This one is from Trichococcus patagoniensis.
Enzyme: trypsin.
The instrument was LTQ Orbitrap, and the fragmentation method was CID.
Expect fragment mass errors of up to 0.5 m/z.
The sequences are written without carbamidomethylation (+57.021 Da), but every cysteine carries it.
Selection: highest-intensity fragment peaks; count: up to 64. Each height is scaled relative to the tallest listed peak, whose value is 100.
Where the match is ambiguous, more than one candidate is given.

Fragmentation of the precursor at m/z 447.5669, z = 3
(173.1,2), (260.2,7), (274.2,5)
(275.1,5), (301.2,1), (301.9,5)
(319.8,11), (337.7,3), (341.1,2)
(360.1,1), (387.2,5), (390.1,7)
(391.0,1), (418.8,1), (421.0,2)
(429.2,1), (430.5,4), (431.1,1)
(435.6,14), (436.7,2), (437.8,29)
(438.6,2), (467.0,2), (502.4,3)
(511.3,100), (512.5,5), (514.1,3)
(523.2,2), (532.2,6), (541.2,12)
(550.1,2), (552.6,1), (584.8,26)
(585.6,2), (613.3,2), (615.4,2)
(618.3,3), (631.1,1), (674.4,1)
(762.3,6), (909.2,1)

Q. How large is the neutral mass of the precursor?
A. Result 1339.679 Da; calc: (m/z − 1.00728) × 3.

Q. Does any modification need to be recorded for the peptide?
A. No, none.

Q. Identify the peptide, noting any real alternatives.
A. DGFFTVNGKDIK, very high, 99%

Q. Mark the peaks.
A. b2 at 173.1, y2 at 260.2, b3 at 319.8, y6(2+) at 337.7, y7(2+) at 387.2, y8(2+) at 437.8, y9-18(2+) at 502.4, y9(2+) at 511.3, b10-18(2+) at 532.2, b10(2+) at 541.2, b5-18 at 550.1, y10(2+) at 584.8